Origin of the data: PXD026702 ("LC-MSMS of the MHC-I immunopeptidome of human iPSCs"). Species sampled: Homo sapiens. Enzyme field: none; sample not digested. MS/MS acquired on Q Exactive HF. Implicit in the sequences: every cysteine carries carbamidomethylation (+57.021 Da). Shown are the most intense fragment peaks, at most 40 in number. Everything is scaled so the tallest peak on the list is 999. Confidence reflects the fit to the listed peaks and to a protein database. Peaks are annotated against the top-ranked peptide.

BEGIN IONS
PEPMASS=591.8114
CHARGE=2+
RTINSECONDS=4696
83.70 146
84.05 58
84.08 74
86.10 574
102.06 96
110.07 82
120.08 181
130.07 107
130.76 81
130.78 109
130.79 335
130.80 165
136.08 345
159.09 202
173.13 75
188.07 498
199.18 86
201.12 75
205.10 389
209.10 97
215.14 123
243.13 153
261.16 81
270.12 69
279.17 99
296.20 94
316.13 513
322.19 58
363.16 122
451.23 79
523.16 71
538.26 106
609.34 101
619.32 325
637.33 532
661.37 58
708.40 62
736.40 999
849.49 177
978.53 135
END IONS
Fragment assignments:
y1 +W: 205.10
b2 +HA: 209.10
b3 +I: 322.19
b4 +E: 451.23
b5 +S: 538.26
b6 +V: 637.33
b7 +V: 736.40
b8 +I: 849.49
b9 +E: 978.53
y2-H2O: 316.13
b6-H2O: 619.32
a6: 609.34
a7: 708.40
int. IE-CO: 215.14
int. IE: 243.13
immonium E-H2O: 84.05
immonium L/I: 86.10
immonium E: 102.06
immonium H: 110.07
immonium W: 159.09
Assignment: HAIESVVIEW [very strong]
Theoretical neutral mass: 1181.6081 Da | Explained intensity: 63% | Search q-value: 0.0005 | Neutral mass: 1181.608 Da